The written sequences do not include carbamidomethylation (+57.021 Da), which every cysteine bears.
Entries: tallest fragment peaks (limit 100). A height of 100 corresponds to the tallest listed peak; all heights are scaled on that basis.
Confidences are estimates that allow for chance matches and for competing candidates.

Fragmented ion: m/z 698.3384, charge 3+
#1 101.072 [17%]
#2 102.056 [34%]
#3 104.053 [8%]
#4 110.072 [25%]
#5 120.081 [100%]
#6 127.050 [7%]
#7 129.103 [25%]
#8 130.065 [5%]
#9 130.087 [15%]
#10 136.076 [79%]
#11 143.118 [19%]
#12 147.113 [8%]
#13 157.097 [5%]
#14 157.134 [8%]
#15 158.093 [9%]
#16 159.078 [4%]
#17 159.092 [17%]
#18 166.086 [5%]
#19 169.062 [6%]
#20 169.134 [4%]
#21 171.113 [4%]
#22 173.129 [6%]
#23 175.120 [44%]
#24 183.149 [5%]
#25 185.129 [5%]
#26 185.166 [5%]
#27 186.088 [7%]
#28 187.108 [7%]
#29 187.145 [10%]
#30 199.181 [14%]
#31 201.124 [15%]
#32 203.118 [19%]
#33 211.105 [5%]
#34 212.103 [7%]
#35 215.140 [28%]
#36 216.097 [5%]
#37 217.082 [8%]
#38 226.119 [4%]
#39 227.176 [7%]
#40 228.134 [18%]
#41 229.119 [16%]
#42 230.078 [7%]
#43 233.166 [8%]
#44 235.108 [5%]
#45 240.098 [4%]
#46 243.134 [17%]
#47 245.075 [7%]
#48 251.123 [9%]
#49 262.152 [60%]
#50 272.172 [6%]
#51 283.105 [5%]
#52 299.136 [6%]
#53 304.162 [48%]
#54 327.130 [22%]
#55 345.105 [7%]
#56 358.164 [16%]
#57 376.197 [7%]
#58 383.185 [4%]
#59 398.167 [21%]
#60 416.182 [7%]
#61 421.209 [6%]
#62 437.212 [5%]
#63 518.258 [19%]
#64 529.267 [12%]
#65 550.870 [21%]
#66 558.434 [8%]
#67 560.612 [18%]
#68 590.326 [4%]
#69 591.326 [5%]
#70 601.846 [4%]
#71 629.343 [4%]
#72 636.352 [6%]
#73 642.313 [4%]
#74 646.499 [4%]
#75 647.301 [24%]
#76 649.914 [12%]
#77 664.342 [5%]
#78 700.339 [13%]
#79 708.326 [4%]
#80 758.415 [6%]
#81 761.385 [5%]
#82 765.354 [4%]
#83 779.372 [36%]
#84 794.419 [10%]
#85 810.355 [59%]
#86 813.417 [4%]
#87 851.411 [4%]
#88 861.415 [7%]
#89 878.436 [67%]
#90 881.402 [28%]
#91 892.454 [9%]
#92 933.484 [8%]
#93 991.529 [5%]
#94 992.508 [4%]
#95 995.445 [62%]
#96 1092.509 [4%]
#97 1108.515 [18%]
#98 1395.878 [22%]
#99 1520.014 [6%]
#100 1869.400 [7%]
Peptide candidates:
- ESGAAILDEVLNAYEVDER, probability 99%
Elemental formula: C89H141N23O35 | Theoretical neutral mass: 2091.9960 Da | Taxon: Trypanosoma brucei | Neutral mass: 2091.993 Da | Residues whose order the peaks leave open: E1-S2, G3-A5, L7-L11, V16-D17
Explained peaks:
| m/z | ion |
|---|---|
| 175.120 | y1 +R |
| 304.162 | y2 +E |
| 518.258 | y4 +VD |
| 647.301 | y5 +E |
| 810.355 | y6 +Y |
| 881.402 | y7 +A |
| 995.445 | y8 +N |
| 217.082 | b2 +ES |
| 416.182 | b5 +GAA |
| 529.267 | b6 +I |
| 158.093 | y1-NH3 |
| 327.130 | b4-H2O |
| 398.167 | b5-H2O |
| 102.056 | a1 |
| 216.097 | internal SGA |
| 358.164 | internal LDE |
| 136.076 | immonium Y |

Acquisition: Species of origin: Trypanosoma brucei. Experimental condition: material: cells; time: bloodstream form. Digestion: trypsin. For these measurements the instrument was Q Exactive. Where isotope peaks gave a fragment's charge, it was converted to its singly charged m/z.